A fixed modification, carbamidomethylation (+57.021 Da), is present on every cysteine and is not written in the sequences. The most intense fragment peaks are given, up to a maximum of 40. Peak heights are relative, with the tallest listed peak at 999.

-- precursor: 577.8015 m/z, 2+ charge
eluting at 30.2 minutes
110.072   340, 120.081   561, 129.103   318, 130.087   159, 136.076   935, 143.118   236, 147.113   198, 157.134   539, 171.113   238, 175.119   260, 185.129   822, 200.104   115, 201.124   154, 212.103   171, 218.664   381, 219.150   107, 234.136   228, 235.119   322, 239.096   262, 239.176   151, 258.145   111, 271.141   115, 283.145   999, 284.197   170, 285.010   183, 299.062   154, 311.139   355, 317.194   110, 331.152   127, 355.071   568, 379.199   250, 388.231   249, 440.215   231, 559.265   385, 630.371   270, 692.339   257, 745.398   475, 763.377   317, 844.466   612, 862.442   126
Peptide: YFVDK[+114.0429]AAAR - 99%
Mods: a diglycine remnant of ubiquitin on K5 | Chemical formula: C52H79N15O15 | Calculated mass: 1153.5880 Da | Matched intensity: 38% | Bond coverage: 6 of 8 | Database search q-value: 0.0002 | Protein: DNA topoisomerase I, mitochondrial (TOP1MT, Q969P6) | Neutral mass: 1153.588 Da | Order taken from the database: Y1-F2
Peak assignments:
110.072   340 unassigned, 120.081   561 imm F, 129.103   318 unassigned, 130.087   159 unassigned, 136.076   935 imm Y, 143.118   236 unassigned, 147.113   198 unassigned, 157.134   539 unassigned, 171.113   238 unassigned, 175.119   260 y1, 185.129   822 unassigned, 200.104   115 unassigned, 201.124   154 unassigned, 212.103   171 unassigned, 218.664   381 unassigned, 219.150   107 unassigned, 234.136   228 unassigned, 235.119   322 unassigned, 239.096   262 unassigned, 239.176   151 unassigned, 258.145   111 unassigned, 271.141   115 unassigned, 283.145   999 a2, 284.197   170 unassigned, 285.010   183 unassigned, 299.062   154 unassigned, 311.139   355 b2, 317.194   110 y3, 331.152   127 unassigned, 355.071   568 unassigned, 379.199   250 unassigned, 388.231   249 y4, 440.215   231 unassigned, 559.265   385 unassigned, 630.371   270 y5, 692.339   257 unassigned, 745.398   475 y6, 763.377   317 unassigned, 844.466   612 y7, 862.442   126 unassigned

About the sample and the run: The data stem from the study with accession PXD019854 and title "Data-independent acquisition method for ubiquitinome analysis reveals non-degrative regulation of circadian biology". The origin of the sample is Homo sapiens. Lysis in SDC buffer, reduction/alkylation, trypsin/LysC digestion; basic reversed-phase fractionation into 96 fractions concatenated into pools; K-ε-GG antibody diGly enrichment; nanoLC (50 cm C18) on Q Exactive HF-X, DDA Top12 HCD for library. The digestion used trypsin. Fragmentation was carried out by HCD.